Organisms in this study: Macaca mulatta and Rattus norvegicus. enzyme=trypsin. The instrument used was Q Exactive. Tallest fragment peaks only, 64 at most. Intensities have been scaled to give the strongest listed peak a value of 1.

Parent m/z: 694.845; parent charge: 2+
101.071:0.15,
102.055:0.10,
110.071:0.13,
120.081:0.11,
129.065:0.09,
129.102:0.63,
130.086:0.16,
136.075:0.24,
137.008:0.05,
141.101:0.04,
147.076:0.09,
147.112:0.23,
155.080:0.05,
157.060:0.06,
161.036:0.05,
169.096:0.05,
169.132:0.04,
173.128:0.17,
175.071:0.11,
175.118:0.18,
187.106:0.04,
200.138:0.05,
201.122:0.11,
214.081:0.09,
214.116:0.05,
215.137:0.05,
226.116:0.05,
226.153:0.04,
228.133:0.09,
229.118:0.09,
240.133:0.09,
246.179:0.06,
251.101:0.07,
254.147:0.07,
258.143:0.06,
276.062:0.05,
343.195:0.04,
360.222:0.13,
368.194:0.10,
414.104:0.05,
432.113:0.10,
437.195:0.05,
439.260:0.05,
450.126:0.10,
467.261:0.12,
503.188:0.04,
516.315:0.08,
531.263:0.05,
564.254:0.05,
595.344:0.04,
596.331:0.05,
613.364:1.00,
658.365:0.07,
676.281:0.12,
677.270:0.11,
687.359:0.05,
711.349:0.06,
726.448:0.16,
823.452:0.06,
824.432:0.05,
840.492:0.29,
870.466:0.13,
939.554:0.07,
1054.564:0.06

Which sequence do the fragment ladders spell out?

In neutral form, the 2+ precursor at m/z 694.845 has a mass of 1387.675 Da.

The y ladder begins at 19.018 (water plus a proton) and is read from the C-terminus:
y1 147.112: +128.094 = K
y2 246.179: +99.067 = V
y3 360.222: +114.043 = N
y 516.315: +156.093 = possibly R, or G + V
y 613.364: +97.049 = P
y 726.448: +113.084 = L/I
y 840.492: +114.044 = N
y 939.554: +99.062 = V
Subtracting the last y ion from MH+: 449.13 = residues not identified by this step

b ions: N-terminus first, starting mass one proton (1.007):
b2 175.071: +174.064 = perhaps S + S
b 450.126: +275.055 = possibly C(+57.02) + D

Combined: (174.064 Da)(275.055 Da)VNLP(156.093 Da)NVK. These steps give only the mass of each gap. Leu and Ile weigh the same, so both are written L.

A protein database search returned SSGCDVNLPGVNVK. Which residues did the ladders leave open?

174.064 Da is SS, whose residues add up to 174.064.
275.055 Da is GCD, whose residues add up to 275.058.
156.093 Da is GV, whose residues add up to 156.090.
The whole peptide comes to 1387.677 Da, against 1387.675 measured.

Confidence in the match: very high, 99%
Fragment ions: 129.102 -> y1-H2O | 130.086 -> y1-NH3 | 147.076 -> a2 | 147.112 -> y1 | 155.080 -> int PG | 157.060 -> b2-H2O | 161.036 -> int GC | 175.071 -> b2 | 200.138 -> int NL-CO | 214.081 -> b3-H2O | 214.116 -> int VN | 228.133 -> int NL | 246.179 -> y2 | 254.147 -> int PGV | 276.062 -> int GCD | 343.195 -> y3-NH3 | 360.222 -> y3 | 368.194 -> int PGVN | 432.113 -> b5-H2O | 450.126 -> b5 | 467.261 -> int PGVNV | 516.315 -> y5 | 596.331 -> y6-NH3 | 613.364 -> y6 | 726.448 -> y7 | 840.492 -> y8 | 939.554 -> y9